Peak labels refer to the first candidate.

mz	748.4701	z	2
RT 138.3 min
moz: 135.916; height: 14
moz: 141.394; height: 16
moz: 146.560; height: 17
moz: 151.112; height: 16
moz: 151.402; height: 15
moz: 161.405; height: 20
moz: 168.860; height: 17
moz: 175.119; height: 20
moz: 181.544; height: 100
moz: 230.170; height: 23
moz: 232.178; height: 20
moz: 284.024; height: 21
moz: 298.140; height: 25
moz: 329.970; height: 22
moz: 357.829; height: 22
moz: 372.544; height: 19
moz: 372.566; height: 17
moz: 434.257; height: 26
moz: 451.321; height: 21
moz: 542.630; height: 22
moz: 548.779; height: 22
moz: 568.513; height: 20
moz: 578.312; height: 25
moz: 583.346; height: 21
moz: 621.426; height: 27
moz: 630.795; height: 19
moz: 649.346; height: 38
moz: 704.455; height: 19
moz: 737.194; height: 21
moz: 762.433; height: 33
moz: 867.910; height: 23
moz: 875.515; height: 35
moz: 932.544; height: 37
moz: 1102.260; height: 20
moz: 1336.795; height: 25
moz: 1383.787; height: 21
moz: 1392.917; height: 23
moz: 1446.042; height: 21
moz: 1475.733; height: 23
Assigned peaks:
| m/z | ion |
|---|---|
| 451.321 | y1 |
| 621.426 | y3 |
| 434.257 | b1 |
| 578.312 | b3 |
| 649.346 | b4 |
| 762.433 | b5 |
| 875.515 | b6 |
| 932.544 | b7 |
Proposed peptide: [+304.2071]-ESGALLGLK[+304.2071] (high, 99%)
Calculated mass: 1494.9267 Da
Explained intensity: 26%
Backbone bonds with an ion: 7 of 8
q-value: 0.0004
Neutral mass: 1494.926 Da
Order not fixed by the main ion series: S2-G3

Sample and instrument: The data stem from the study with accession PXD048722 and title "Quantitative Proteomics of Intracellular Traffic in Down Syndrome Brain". Organism(s): Mus musculus. The sample: strain: Ts65Dn x B6C3F1 offspring; material: cerebral cortex synaptic fraction; extract: Triton-insoluble synaptic fraction. Digestion protease: trypsin. MS instrument: Orbitrap Fusion.